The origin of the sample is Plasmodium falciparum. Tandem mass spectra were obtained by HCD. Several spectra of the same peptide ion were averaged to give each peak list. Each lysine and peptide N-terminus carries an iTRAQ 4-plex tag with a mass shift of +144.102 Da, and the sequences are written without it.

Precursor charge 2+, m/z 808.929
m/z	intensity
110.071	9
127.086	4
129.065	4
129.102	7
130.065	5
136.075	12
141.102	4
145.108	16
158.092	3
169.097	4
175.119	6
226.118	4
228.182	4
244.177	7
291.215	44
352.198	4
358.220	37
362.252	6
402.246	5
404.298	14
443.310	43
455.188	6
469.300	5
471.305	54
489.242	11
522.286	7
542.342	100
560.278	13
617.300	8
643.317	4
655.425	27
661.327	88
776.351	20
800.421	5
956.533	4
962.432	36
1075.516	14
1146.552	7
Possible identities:
#1 VNLAIWDTAGQER, probability 99%
Monoisotopic mass: 1615.8440 Da
Matched intensity: 77%
Bonds covered: 10 of 12
Matched peaks: b4 = 542.342; y6 = 661.327; b3 = 471.305; a3 = 443.310; b2 = 358.220; y8 = 962.432; b5 = 655.425; y7 = 776.351; intact tag = 145.108; y9 = 1075.516; y5 = 560.278; y4 = 489.242; y10 = 1146.552; b1 = 244.177; y1 = 175.119; prec-NH3^2 = 800.421; b7 = 956.533; y6-H2O = 643.317; int(AG) = 129.065; y1-NH3 = 158.092